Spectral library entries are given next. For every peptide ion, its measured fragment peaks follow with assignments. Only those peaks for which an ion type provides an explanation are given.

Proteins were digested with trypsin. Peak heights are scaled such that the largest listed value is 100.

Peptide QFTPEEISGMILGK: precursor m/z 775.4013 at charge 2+
120.080  21 = F immonium
147.113  17 = y1
201.123  8 = internal IS
204.134  30 = y2
248.139  40 = a2
259.109  17 = b2-NH3
276.133  32 = b2
317.218  23 = y3
359.169  25 = b3-H2O
377.183  29 = b3
430.303  9 = y4
469.227  13 = internal PEEI
587.315  38 = y11++
705.398  36 = y7
818.478  28 = y8
827.386  8 = b7-H2O
947.526  30 = y9
1076.565  23 = y10
1102.483  15 = b10-H2O
1173.620  100 = y11
1215.572  12 = b11-H2O
1274.671  27 = y12
Probability: 0.99

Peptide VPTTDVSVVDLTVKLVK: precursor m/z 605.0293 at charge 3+
129.102  100 = y1-H2O
147.113  50 = y1
197.128  25 = b2
682.343  53 = b7-H2O
687.465  66 = y6
700.347  36 = b7
915.589  96 = y8
1014.661  68 = y9
1113.720  23 = y10
1200.755  27 = y11
1515.898  23 = y14
1616.942  31 = y15
1714.005  50 = y16
Probability: 0.99